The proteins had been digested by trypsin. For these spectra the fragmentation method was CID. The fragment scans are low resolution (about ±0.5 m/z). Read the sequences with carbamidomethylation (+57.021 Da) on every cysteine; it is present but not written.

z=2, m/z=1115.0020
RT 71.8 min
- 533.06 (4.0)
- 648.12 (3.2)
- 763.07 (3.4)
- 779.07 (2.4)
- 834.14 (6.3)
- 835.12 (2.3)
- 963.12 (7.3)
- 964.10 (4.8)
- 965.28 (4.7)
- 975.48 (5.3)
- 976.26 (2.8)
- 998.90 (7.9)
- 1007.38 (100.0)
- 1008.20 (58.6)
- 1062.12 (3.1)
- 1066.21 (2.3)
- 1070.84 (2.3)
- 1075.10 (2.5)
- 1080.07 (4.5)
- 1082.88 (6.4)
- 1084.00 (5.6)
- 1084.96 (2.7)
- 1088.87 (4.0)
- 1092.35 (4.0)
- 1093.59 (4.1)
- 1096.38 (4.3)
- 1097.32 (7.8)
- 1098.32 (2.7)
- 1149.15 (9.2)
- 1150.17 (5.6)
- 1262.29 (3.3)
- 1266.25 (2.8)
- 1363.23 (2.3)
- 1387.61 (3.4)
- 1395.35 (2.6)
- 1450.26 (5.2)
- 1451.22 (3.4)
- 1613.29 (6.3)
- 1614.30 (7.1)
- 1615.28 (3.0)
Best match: SQPM[Oxidation]GVYSTLWEADDWATR [secure]
PTMs: oxidation on M4; Formula: C98H141N25O33S; Theoretical neutral mass: 2227.9844 Da; Explained intensity: 53%; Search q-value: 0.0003; Stretches of unproven order: S1-Q2, P3-Y7, W16-R19
What each peak is:
* 1007.38 = y17²⁺
* 1149.15 = y9
* 963.12 = y8
* 834.14 = y7
* 1150.17 = y9 M+1
* 1450.26 = y12
* 964.10 = y8 M+1
* 1080.07 = b10
* 533.06 = y4
* 763.07 = y6
* 1451.22 = y12 M+1
* 1262.29 = y10
* 648.12 = y5
* 1266.25 = b11
* 1395.35 = b12
* 779.07 = b7
* 835.12 = y7 M+1
* 1363.23 = y11